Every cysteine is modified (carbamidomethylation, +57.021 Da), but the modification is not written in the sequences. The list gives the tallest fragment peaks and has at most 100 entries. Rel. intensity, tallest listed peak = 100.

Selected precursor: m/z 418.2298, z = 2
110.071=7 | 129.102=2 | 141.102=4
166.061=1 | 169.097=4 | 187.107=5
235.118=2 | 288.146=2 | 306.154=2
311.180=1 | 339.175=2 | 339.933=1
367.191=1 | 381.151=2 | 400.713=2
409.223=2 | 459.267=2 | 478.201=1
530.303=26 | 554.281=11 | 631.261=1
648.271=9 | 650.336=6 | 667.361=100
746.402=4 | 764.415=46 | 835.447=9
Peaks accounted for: {"459.267": "y4", "530.303": "y5", "667.361": "y6", "764.415": "y7", "169.097": "b2", "306.154": "b3", "650.336": "y6-NH3", "288.146": "b3-H2O", "141.102": "a2", "409.223": "prec-H2O^2", "835.447": "prec", "235.118": "internal PH", "110.071": "immonium H"}
Proposed peptides: {"APHARNGL": "99%"}
PTMs: none
Intensity explained: 83%
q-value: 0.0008
Protein: DNA-binding protein Ikaros (IKZF1, Q13422)
Position in protein: 419-426
Organism: Homo sapiens
Precursor neutral mass: 834.445 Da

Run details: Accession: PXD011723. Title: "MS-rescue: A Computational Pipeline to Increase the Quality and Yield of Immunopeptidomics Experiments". Source organism: Homo sapiens. The sample: strain: Jurkat; material: cells; health: T-cell acute lymphoblastic leukemia; treatment: lysis with sodium deoxycholate; dose: 0.25% (w/v); extract: HLA class I immunoprecipitation (W6/32); fraction: pooled odd fractions. Data were acquired on peptides that had not been treated with a protease. Mass spectrometer used: Orbitrap Fusion Lumos.